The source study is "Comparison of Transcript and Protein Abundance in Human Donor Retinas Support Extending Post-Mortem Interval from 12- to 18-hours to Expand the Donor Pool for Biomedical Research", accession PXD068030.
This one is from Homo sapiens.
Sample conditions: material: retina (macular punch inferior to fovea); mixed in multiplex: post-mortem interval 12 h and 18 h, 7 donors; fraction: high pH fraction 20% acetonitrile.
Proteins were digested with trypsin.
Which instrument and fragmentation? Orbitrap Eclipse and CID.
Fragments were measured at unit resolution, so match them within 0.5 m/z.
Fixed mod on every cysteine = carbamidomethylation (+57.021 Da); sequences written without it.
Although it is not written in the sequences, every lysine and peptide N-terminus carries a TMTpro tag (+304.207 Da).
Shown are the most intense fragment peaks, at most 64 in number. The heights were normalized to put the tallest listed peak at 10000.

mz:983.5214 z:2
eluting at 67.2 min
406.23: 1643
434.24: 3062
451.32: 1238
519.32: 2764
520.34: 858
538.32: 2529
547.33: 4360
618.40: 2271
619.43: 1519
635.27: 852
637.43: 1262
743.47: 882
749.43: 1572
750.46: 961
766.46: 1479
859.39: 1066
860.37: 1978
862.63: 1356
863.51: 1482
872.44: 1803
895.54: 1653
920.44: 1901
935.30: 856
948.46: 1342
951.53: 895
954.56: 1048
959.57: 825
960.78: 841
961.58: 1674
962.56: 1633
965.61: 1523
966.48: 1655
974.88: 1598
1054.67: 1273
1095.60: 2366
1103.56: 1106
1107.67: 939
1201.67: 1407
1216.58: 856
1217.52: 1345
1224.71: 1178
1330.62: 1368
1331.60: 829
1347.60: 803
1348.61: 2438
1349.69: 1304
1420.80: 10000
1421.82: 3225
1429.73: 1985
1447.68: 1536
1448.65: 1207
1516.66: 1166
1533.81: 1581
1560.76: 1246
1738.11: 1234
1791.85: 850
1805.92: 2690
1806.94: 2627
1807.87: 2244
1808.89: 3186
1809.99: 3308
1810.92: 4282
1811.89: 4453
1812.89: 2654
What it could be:
1. TLVMLDEQGEQLER selected as M+1 - 0.85
Mods: only the fixed ones
Elemental formula: C77[13C]7H142N20[15N]2O29S
Backbone bonds with an ion: 7 of 13
Precursor neutral mass: 1965.028 Da (M+1 peak)
Annotation: y7+ (859.39), y9+ +DE (1103.56), y10+ +L (1216.58), y11+ +M (1347.60), b1+ +T (406.23), b2+ +L (519.32), b3+ +V (618.40), b4+ +M (749.43), b5+ +L (862.63), b10+ (1420.80), y11-NH3+ (1330.62), y12-NH3+ (1429.73), b6-H2O+ (959.57), b8-NH3+ (1217.52), b2+ isotope (520.34), b4+ isotope (750.46), y11-NH3+ isotope (1331.60), b10+ isotope (1421.82)